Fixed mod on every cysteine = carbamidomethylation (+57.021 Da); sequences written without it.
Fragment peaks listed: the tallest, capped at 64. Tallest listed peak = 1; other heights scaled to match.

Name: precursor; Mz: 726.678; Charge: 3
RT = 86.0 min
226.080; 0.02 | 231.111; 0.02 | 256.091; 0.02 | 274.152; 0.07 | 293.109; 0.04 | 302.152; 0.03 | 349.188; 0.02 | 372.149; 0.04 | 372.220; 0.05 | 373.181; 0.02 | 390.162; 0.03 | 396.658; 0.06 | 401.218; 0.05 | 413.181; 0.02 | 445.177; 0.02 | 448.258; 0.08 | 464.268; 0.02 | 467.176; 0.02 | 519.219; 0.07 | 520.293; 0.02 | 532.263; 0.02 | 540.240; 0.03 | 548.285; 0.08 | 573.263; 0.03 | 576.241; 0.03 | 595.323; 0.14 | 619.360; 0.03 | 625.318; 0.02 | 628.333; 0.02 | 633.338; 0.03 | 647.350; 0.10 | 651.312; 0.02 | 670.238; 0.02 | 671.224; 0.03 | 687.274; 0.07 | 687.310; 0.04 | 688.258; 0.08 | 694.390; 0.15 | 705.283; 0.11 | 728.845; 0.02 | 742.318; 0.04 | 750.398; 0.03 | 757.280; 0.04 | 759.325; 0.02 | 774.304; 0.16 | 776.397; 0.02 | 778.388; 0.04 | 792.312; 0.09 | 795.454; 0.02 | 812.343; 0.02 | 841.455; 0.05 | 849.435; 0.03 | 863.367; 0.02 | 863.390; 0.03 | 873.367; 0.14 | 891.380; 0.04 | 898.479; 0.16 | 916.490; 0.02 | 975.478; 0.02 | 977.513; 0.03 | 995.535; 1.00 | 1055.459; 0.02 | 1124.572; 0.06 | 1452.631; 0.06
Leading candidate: NQEFGESVYEPGFVFVMAK
ID confidence: 99%
Modifications: none | Formula: C101H144N22O30S | Share of listed intensity explained: 73% | Neutral mass: 2177.012 Da
Interpreted peaks: 349.19 is y3, 448.26 is y4, 595.32 is y5, 694.39 is y6, 841.46 is y7, 898.48 is y8, 995.54 is y9, 1124.57 is y10, 372.15 is b3, 519.22 is b4, 576.24 is b5, 705.28 is b6, 792.31 is b7, 891.38 is b8, 226.08 is b2-NH3, 687.27 is b6-H2O, 688.26 is b6-NH3, 774.30 is b7-H2O, 873.37 is b8-H2O, 863.39 is a8, 293.11 is int YE, 302.15 is int VMA, 390.16 is int YEP, 401.22 is int PGFV, 548.29 is int PGFVF, 647.35 is int PGFVFV

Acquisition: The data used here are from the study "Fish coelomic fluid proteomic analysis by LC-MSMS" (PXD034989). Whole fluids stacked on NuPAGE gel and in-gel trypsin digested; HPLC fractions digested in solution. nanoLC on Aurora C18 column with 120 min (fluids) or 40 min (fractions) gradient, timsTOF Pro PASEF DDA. Protein cleavage by trypsin. Spectra were acquired on timsTOF Pro.